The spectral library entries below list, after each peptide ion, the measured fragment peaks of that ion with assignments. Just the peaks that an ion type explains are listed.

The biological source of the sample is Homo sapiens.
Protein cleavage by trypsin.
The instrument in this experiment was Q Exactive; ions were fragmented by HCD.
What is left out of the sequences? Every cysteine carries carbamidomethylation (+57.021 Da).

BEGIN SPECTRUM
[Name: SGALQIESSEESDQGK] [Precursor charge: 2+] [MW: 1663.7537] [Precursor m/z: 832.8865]
# m/z (Th) | I | Annotation
129.066 | 4.25 | int(GA)
129.103 | 15.76 | y1-H2O
130.086 | 5.10 | y1-NH3
145.061 | 45.97 | b2
147.113 | 6.89 | y1
157.134 | 9.31 | int(AL-CO)
185.129 | 6.14 | int(AL)
186.124 | 3.08 | y2-H2O
198.087 | 3.89 | b3-H2O
199.071 | 3.18 | int(ES-H2O)
204.135 | 13.26 | y2
214.156 | 7.62 | int(LQ-CO)
216.098 | 100.00 | b3
217.081 | 4.11 | int(ES)
225.124 | 8.04 | int(IE-H2O)
242.150 | 35.94 | int(LQ)
243.132 | 3.03 | int(IE)
301.188 | 18.69 | a4
311.172 | 3.38 | b4-H2O
313.189 | 6.74 | int(ALQ)
314.185 | 4.06 | y3-H2O
315.167 | 8.61 | y3-NH3
329.182 | 31.67 | b4
332.194 | 15.34 | y3
346.125 | 3.12 | int(SEE)
429.248 | 4.03 | a5
439.232 | 6.65 | b5-H2O
440.216 | 10.05 | b5-NH3
447.223 | 5.55 | y4
457.242 | 15.48 | b5
534.254 | 12.61 | y5
570.321 | 5.24 | b6
663.300 | 6.32 | y6
792.343 | 6.37 | y7
879.375 | 8.62 | y8
966.409 | 14.66 | y9
1077.435 | 5.78 | y10-H2O
1095.447 | 24.82 | y10
1208.527 | 17.98 | y11
1319.571 | 6.40 | y12-NH3
1336.587 | 4.86 | y12
END SPECTRUM
Match probability: 99%